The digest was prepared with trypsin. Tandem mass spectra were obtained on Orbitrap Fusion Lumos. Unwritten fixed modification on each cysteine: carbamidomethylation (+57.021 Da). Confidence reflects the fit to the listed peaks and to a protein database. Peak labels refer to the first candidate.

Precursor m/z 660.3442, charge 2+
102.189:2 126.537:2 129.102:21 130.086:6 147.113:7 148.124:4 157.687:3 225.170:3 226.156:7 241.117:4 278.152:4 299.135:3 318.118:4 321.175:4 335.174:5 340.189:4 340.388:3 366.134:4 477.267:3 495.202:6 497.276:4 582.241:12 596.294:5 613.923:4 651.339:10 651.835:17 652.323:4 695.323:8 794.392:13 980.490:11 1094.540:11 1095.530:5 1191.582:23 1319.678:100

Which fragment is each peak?
147.113 -> y1 +K, 278.152 -> y2 +M, 335.174 -> y3 +G, 495.202 -> y4 +C, 582.241 -> y5 +S, 695.323 -> y6 +I, 794.392 -> y7 +V, 980.490 -> y9 +SV, 1094.540 -> y10 +N, 1191.582 -> y11 +P, 596.294 -> y11^2, 226.156 -> b2 +KP, 129.102 -> y1-18, 130.086 -> y1-17, 651.339 -> precursor-18^2, 651.835 -> precursor-17^2, 1319.678 -> precursor, 299.135 -> internal PNS

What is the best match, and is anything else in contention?
KPNSVVISCGMK [0.99]

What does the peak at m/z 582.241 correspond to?
The signal at m/z 582.241 is annotated y5: the last 5 residues (SCGMK), charge 1+.